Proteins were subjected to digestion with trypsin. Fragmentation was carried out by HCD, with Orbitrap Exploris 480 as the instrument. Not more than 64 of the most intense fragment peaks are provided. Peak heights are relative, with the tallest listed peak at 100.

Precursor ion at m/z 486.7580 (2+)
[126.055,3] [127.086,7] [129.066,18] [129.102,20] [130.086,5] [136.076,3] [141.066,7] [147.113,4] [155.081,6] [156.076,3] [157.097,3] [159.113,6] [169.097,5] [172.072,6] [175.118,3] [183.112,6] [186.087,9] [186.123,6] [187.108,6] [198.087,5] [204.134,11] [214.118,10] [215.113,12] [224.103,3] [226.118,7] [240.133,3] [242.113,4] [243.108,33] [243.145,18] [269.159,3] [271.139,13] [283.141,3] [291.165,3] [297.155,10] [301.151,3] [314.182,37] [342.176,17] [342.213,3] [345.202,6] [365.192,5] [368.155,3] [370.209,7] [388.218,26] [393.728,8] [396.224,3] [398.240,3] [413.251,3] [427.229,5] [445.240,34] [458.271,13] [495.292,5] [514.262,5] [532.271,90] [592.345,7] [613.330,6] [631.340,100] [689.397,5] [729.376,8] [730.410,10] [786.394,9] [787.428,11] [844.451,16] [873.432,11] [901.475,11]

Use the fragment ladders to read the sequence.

With m/z 486.7580 and charge 2+, the precursor has a neutral mass of 971.501 Da.

The y ions, taken from the C-terminus, build up from water plus a proton (19.018):
y1 147.113: +128.095 = K
y2 204.134: +57.021 = G
y3 291.165: +87.031 = S
y4 388.218: +97.053 = P
y5 445.240: +57.022 = G
y6 532.271: +87.031 = S
y7 631.340: +99.069 = V
y8 730.410: +99.070 = V
y9 787.428: +57.018 = G
y10 844.451: +57.023 = G
y11 901.475: +57.024 = G
Last y ion to MH+: 71.03 = A

b series, N-terminal end first, starting from the mass of a proton (1.007):
b(n) 129.066: +128.059 = possibly Q, or A + G (order not shown)
b(n) 186.087: +57.021 = G
b(n) 243.108: +57.021 = G
b(n) 342.176: +99.068 = V

The matched sequence, AGGGVVSGPSGK, has a theoretical mass of 971.504 Da.

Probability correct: 99%
Peak labels: 127.086 -> GP-CO internal, 129.066 -> b(2), 129.102 -> y(1)-H2O, 130.086 -> y(1)-NH3, 147.113 -> y(1), 155.081 -> GP internal, 157.097 -> GV internal, 172.072 -> GGG internal, 186.087 -> b(3), 186.123 -> y(2)-H2O, 187.108 -> y(2)-NH3, 204.134 -> y(2), 214.118 -> GGV internal, 215.113 -> a(4), 224.103 -> SGP-H2O internal, 242.113 -> SGP internal, 243.108 -> b(4), 271.139 -> GGGV internal, 291.165 -> y(3), 314.182 -> a(5), 342.176 -> b(5), 370.209 -> y(4)-H2O, 388.218 -> y(4), 427.229 -> y(5)-H2O, 445.240 -> y(5), 514.262 -> y(6)-H2O, 532.271 -> y(6), 613.330 -> y(7)-H2O, 631.340 -> y(7), 730.410 -> y(8), 787.428 -> y(9), 844.451 -> y(10), 901.475 -> y(11)